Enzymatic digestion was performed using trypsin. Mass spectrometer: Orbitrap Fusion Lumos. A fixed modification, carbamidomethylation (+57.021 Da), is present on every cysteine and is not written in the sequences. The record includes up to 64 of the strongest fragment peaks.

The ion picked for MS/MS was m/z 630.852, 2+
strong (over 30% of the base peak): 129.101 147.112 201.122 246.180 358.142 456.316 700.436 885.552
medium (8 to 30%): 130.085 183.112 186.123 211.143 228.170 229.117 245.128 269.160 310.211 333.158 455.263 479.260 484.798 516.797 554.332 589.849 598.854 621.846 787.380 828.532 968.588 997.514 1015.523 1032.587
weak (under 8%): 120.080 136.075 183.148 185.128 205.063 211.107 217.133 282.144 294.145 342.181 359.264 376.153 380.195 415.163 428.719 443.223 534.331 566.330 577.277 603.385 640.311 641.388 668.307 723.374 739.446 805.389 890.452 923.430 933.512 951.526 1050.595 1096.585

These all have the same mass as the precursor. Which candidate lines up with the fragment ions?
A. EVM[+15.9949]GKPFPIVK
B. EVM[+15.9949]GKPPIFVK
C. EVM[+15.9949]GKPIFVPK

EVM[+15.9949]GKPFPIVK, listed as A. b and y ions matched to peaks: 15 for A, 12 for B and 10 for C.

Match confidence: 99%
Labelled peaks:
  147.112 y1 +K
  246.180 y2 +V
  359.264 y3 +I
  456.316 y4 +P
  603.385 y5 +F
  700.436 y6 +P
  828.532 y7 +K
  885.552 y8 +G
  1032.587 y9 +M[+15.9949]
  516.797 y9^2
  566.330 y10^2 +V
  229.117 b2 +EV
  376.153 b3 +M[+15.9949]
  805.389 b7
  1015.523 b9 +PI
  129.101 y1-18
  130.085 y1-17
  228.170 y2-18
  968.588 y9-64
  484.798 y9-64^2
  534.331 y10-64^2
  211.107 b2-18
  358.142 b3-18
  415.163 b4-18
  640.311 b6-18
  787.380 b7-18
  951.526 b9-64
  997.514 b9-18
  1050.595 b10-64
  1096.585 b10-18
  201.122 a2
  598.854 precursor-64^2
  621.846 precursor-18^2
  183.148 int PI-28
  186.123 int GK
  205.063 int M[+15.9949]G
  211.143 int PI
  217.133 int PF-28
  245.128 int PF
  310.211 int PIV
  333.158 int M[+15.9949]GK
  342.181 int PFP
  455.263 int PFPI
  554.332 int PFPIV
  120.080 immonium F